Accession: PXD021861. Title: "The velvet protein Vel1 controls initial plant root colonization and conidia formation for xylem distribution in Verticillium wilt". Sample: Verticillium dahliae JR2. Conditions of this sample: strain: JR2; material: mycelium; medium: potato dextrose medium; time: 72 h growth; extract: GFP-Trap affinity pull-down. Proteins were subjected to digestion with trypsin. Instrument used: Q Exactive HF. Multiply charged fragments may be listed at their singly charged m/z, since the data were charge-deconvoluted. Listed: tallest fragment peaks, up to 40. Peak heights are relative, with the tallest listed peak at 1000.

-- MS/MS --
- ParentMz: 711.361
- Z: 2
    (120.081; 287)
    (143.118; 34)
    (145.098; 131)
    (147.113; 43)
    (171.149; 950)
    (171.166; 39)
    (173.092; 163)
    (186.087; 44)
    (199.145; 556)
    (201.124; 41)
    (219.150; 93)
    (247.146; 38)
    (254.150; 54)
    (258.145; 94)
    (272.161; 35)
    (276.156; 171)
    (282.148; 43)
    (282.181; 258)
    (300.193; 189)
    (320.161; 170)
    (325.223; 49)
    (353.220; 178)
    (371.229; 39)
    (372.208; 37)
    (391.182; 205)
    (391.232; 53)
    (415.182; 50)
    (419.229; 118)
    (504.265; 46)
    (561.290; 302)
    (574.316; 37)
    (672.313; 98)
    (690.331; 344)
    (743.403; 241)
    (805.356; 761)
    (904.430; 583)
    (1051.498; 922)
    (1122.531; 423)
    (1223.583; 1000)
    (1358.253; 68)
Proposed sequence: VVTAFVDEGLDEK
Posterior probability: 0.99
PTMs: none
Elemental formula: C63H100N14O23
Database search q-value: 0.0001
Observed mass: 1420.707 Da
Residues the ladder does not order: none
What each peak is: [(120.081, "immonium F"), (145.098, "int. TA-CO"), (147.113, "y1"), (171.149, "a2"), (173.092, "int. TA"), (199.145, "b2"), (201.124, "int. VT"), (219.150, "int. FV-CO"), (247.146, "int. FV"), (254.150, "int. VTA-H2O"), (258.145, "y2-H2O"), (272.161, "int. VTA"), (276.156, "y2"), (282.181, "b3-H2O"), (300.193, "b3"), (320.161, "int. TAF"), (353.220, "b4-H2O"), (371.229, "b4"), (391.182, "y3"), (415.182, "int. DEGL"), (419.229, "int. VTAF"), (504.265, "y4"), (561.290, "y5"), (690.331, "y6"), (805.356, "y7"), (904.430, "y8"), (1051.498, "y9"), (1122.531, "y10"), (1223.583, "y11")]